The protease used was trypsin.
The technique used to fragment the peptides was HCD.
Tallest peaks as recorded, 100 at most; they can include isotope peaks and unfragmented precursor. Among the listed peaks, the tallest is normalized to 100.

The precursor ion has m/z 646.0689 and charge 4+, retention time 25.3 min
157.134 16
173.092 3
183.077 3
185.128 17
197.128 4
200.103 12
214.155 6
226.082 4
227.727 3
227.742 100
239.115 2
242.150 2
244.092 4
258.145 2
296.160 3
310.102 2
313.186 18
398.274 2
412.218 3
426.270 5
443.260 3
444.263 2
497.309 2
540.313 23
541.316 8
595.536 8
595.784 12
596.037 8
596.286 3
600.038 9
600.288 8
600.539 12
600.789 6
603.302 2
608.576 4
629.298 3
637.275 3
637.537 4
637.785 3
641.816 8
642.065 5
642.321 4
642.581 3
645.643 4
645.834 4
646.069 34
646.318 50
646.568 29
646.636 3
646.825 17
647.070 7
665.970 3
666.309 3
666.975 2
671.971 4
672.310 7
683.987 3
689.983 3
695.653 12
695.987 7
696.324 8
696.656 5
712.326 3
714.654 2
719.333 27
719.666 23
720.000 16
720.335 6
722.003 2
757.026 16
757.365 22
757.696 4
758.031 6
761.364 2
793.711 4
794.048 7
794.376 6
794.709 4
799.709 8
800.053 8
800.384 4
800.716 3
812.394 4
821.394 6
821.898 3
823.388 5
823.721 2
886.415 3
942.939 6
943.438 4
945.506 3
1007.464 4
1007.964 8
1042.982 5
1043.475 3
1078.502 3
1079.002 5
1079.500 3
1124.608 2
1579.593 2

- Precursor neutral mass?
  A neutral mass of 2580.246 Da follows from (m/z − 1.00728) × 4.

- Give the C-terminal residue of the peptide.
  K = lysine.

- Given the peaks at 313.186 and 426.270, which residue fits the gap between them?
  The residue mass of leucine or isoleucine (L/I) is 113.084, which matches the gap of 113.084.

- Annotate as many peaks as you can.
  443.260,y4
540.313,y5 +P
945.506,y8 +NYK
821.394,y14(2+)
942.939,y16(2+) +NE
1007.464,y17(2+) +E
671.971,y17(3+)
1042.982,y18(2+) +A
695.653,y18(3+)
1078.502,y19(2+) +A
719.333,y19(3+)
757.026,y20(3+) +I
799.709,y21(3+) +Q
600.038,y21(4+)
823.388,y22(3+) +A
185.128,b2 +LA
313.186,b3 +Q
426.270,b4 +I
497.309,b5 +A
812.394,b22(3+)
258.145,y2-NH3
296.160,b3-NH3
157.134,a2
398.274,a4
641.816,p-NH3(4+)
646.069,p(4+)
541.316,y5 M+1
600.288,y21(4+) M+1
600.539,y21(4+) M+2
600.789,y21(4+) M+3
642.065,p-NH3(4+) M+1
642.321,p-NH3(4+) M+2
646.318,p(4+) M+1
646.568,p(4+) M+2
672.310,y17(3+) M+1
695.987,y18(3+) M+1
696.324,y18(3+) M+2
696.656,y18(3+) M+3
719.666,y19(3+) M+1
720.000,y19(3+) M+2
720.335,y19(3+) M+3
757.365,y20(3+) M+1
757.696,y20(3+) M+2
758.031,y20(3+) M+3
821.898,y14(2+) M+1
823.721,y22(3+) M+1
943.438,y16(2+) M+1
1007.964,y17(2+) M+1
1043.475,y18(2+) M+1
1079.002,y19(2+) M+1
1079.500,y19(2+) M+2

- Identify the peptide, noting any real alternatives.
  {"LAQIAAENEEDEHSVNYKPPAQK": "99%"}